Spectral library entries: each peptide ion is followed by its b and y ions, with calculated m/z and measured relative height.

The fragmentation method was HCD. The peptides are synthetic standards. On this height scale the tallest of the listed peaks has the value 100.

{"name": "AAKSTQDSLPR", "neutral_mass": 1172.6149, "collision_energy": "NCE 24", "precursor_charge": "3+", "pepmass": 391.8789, "mz": [136.589, 143.081, 175.119, 193.132, 236.648, 271.176, 272.172, 294.161, 351.674, 358.208, 385.256, 395.190, 459.256, 472.288, 516.278, 551.796, 587.315, 702.342, 715.373, 789.374, 816.421, 903.453], "abundance": [4, 23, 12, 2, 1, 3, 100, 7, 7, 3, 32, 4, 9, 71, 41, 24, 87, 8, 2, 6, 3, 11], "label": ["y2²⁺", "b2", "y1", "y3²⁺", "y4²⁺", "b3", "y2", "y5²⁺", "b7²⁺", "b4", "y3", "b8²⁺", "b5", "y4", "y9²⁺", "y10²⁺", "y5", "b7", "y6", "b8", "y7", "y8"]}

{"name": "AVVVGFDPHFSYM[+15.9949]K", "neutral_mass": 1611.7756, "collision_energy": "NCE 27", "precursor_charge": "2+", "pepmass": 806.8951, "mz": [147.113, 171.113, 270.181, 294.148, 369.250, 426.271, 457.212, 463.215, 520.729, 544.244, 573.340, 594.263, 622.774, 672.308, 688.366, 691.312, 721.842, 771.376, 828.371, 922.478, 925.424, 1040.451, 1069.547, 1156.579, 1187.519, 1244.541, 1319.642, 1343.609, 1442.677, 1466.677], "abundance": [4, 52, 100, 6, 18, 11, 4, 6, 2, 14, 5, 3, 23, 39, 8, 12, 35, 2, 4, 3, 71, 16, 5, 1, 13, 57, 1, 23, 6, 2], "label": ["y1", "b2", "b3", "y2", "b4", "b5", "y3", "y7²⁺", "y8²⁺", "y4", "b6", "y9²⁺", "y10²⁺", "y11²⁺", "b7", "y5", "y12²⁺", "y13²⁺", "y6", "b9", "y7", "y8", "b10", "b11", "y9", "y10", "b12", "y11", "y12", "b13"]}

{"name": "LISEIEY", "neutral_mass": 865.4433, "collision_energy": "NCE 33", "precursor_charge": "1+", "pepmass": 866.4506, "mz": [182.081, 227.175, 311.124, 314.207, 424.208, 443.250, 556.334, 685.377], "abundance": [7, 84, 12, 35, 8, 100, 9, 3], "label": ["y1", "b2", "y2", "b3", "y3", "b4", "b5", "b6"]}